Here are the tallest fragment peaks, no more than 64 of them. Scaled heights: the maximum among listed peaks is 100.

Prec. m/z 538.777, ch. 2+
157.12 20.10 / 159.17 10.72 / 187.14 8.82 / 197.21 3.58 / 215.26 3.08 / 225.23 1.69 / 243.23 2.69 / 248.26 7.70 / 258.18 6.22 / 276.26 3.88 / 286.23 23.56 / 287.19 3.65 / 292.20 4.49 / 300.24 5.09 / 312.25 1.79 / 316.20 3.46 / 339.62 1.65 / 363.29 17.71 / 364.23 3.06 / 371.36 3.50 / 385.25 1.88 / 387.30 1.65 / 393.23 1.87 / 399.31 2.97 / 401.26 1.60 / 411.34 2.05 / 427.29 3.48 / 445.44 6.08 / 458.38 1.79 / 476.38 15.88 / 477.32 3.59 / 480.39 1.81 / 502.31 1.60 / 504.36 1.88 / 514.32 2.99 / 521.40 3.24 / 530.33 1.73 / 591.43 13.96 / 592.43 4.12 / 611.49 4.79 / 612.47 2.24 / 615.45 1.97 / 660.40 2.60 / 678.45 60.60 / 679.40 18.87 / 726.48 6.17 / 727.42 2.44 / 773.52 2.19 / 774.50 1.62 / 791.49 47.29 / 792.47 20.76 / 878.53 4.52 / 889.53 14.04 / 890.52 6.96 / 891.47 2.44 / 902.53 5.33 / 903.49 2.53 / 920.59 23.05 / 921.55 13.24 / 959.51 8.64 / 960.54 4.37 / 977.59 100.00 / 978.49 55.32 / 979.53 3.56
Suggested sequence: VGELSDLSEK (near certain, 99%)
Modified residues: none
Chemical formula: C45H77N11O19
Intensity explained: 74%
Cleavages seen: 8 of 9
Measured neutral mass: 1075.539 Da
Stretches of unproven order: E9-K10
Ion assignments:
ion	m/z
y2	276.26
y3	363.29
y4	476.38
y5	591.43
y6	678.45
y7	791.49
y8	920.59
y9	977.59
b2	157.12
b3	286.23
b4	399.31
y6-H2O	660.40
y9-H2O	959.51
a4	371.36
y3 M+1	364.23
y4 M+1	477.32
y5 M+1	592.43
y6 M+1	679.40
y7 M+1	792.47
y8 M+1	921.55
y9 M+1	978.49

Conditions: Sample details: organism: enrichment culture (Acetobacterium wieringae and Comamonas sp.); material: cells; medium: H2/bicarbonate minimal medium; treatment: isoprene; time: 10 days. The peptides come from proteins digested with trypsin. Data were collected with HCD fragmentation on Orbitrap Fusion Lumos. Fragment masses are of low resolution, good to about 0.5 m/z.